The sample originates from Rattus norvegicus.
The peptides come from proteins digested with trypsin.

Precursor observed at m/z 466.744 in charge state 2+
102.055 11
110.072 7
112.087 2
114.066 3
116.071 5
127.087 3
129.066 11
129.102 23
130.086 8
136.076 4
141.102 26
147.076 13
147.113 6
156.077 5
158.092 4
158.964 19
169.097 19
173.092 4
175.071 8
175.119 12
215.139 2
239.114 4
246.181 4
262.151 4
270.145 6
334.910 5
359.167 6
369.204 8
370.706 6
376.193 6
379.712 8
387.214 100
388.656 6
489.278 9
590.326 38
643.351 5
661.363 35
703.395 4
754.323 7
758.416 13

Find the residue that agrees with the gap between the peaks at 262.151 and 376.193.
The observed gap, 114.042, agrees with the residue mass of asparagine (N), 114.043.

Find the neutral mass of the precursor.
The neutral mass is 931.473 Da, from (m/z − 1.00728) × 2.

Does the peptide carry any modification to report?
No modifications to list.

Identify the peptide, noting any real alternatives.
SSPATLNSR
Probability correct: 99%
Competing matches: none in contention

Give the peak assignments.
590.326 (y5) | 661.363 (y6) | 758.416 (y7) | 147.076 (a2) | 175.119 (y1) | 489.278 (y4) | 379.712 (y7++) | 175.071 (b2) | 370.706 (y7-H2O++) | 376.193 (y3) | 270.145 (internal-PAT) | 359.167 (y3-NH3) | 643.351 (y6-H2O) | 262.151 (y2) | 158.092 (y1-NH3) | 112.087 (immonium R-NH3)

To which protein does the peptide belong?
Trypsin (P00761, Sus scrofa), residues 99 to 107.

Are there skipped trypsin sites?
No.

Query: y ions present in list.
y1, y2, y3, y4, y5, y6 and y7.